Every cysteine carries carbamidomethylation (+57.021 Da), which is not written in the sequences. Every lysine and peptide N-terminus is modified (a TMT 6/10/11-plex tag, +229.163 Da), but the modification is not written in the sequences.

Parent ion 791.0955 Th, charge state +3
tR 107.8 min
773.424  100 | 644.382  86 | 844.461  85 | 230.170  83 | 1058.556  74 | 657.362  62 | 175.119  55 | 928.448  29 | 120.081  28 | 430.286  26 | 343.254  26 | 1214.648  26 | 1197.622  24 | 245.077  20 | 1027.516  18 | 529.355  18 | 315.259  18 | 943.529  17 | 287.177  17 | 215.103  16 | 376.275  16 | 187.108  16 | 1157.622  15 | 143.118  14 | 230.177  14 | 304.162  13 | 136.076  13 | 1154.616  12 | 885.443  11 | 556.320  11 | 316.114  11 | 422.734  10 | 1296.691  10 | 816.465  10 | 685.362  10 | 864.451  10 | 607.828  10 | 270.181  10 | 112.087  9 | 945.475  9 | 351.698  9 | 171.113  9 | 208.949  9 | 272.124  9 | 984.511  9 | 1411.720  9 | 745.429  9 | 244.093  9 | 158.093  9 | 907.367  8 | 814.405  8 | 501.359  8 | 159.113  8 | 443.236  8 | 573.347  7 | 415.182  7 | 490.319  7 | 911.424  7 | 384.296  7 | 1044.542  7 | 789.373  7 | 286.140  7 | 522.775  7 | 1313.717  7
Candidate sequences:
* LSVDEAVDVGLVNEELRER	near certain
Formula: C98[13C]4H172N27[15N]O36; Precursor mass error: +2.2 ppm; Intensity explained: 87%; Bond coverage: 16 of 18; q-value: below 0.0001
Identified fragments: 112.087: imm(R-NH3) | 143.118: internal AV-CO | 158.093: y(1)-NH3 | 159.113: internal SV-CO | 171.113: internal AV | 175.119: y(1) | 187.108: internal SV | 215.103: internal VD | 230.170: cleaved tag | 244.093: internal NE | 245.077: internal DE | 270.181: internal VGL | 272.124: internal DVG | 286.140: internal AVD | 287.177: y(4)^2+ | 304.162: y(2) | 315.259: a(1) | 316.114: internal DEA | 343.254: b(1) | 351.698: y(5)^2+ | 415.182: internal VDEA | 430.286: b(2) | 443.236: y(3)-NH3 | 501.359: a(3) | 522.775: y(8)^2+ | 529.355: b(3) | 556.320: y(4)-NH3 | 573.347: y(4) | 607.828: y(10)^2+ | 644.382: b(4) | 657.362: y(11)^2+ | 685.362: y(5)-NH3 | 745.429: a(5) | 773.424: b(5) | 814.405: y(6)-NH3 | 816.465: a(6) | 844.461: b(6) | 864.451: y(15)^2+ | 928.448: y(7)-NH3 | 943.529: b(7) | 945.475: y(7) | 1027.516: y(8)-NH3 | 1044.542: y(8) | 1058.556: b(8) | 1157.622: b(9) | 1197.622: y(10)-NH3 | 1214.648: b(10) | 1296.691: y(11)-NH3 | 1313.717: y(11) | 1411.720: y(12)-NH3

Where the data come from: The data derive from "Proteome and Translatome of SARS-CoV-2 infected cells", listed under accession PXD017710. The origin of the sample is Homo sapiens. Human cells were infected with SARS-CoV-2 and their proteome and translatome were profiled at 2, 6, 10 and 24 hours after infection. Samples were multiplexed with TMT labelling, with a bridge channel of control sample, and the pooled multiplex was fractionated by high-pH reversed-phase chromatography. Sample details: run type: fraction series; material: cells; fraction: 2. Enzymatic digestion was performed using trypsin. Measured on Q Exactive HF (HCD).